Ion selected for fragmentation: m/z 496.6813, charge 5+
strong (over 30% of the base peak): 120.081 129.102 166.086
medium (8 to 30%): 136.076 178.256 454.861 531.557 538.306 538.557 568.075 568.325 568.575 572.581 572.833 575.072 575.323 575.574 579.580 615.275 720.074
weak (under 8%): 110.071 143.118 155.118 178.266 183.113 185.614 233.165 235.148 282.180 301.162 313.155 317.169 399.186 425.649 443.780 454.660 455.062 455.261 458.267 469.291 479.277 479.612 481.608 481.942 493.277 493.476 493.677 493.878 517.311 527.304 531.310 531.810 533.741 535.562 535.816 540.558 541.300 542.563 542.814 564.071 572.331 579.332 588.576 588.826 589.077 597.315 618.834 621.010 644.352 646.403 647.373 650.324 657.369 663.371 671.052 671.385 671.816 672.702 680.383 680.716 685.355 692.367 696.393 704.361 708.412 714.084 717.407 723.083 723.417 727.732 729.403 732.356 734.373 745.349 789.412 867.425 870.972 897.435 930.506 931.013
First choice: KAVKGKYKFLQKYYHRGAFF (90%)
Modifications: none | Precursor error: +0.5 ppm | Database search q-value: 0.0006 | Protein's organism: Homo sapiens | Neutral mass: 2478.370 Da | Order not shown by the fragments: K1-V3, K4-Q11, K12-Y13, R16-A18
Fragment annotation: 110.071 (H immonium); 120.081 (F immonium); 136.076 (Y immonium); 166.086 (y_1+); 183.113 (b_2-NH3+); 282.180 (b_3-NH3+); 313.155 (y_2+); 443.780 (b_8-NH3++); 493.277 (precursor-NH3^5); 493.476 (precursor-NH3^5 M+1); 493.677 (precursor-NH3^5 M+2); 493.878 (precursor-NH3^5 M+3); 517.311 (b_9-NH3++); 597.315 (y_5+); 646.403 (b_11++); 650.324 (y_10-NH3++); 723.083 (b_18+++); 723.417 (b_18+++ M+1); 727.732 (y_17+++); 734.373 (y_6+); 897.435 (y_7+)

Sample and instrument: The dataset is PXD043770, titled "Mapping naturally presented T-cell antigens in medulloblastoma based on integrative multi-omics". Sample organism: Homo sapiens. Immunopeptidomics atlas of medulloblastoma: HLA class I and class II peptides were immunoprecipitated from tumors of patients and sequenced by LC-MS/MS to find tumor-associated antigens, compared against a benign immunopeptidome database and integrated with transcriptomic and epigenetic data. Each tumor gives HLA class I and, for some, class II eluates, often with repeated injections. Recorded for this sample: material: brain tumor tissue; clinical group: medulloblastoma; extract: HLA class II immunoprecipitation (Tü39 and L243). These are peptides measured without any protease digest. Spectra from Orbitrap Fusion Lumos, fragmentation method HCD.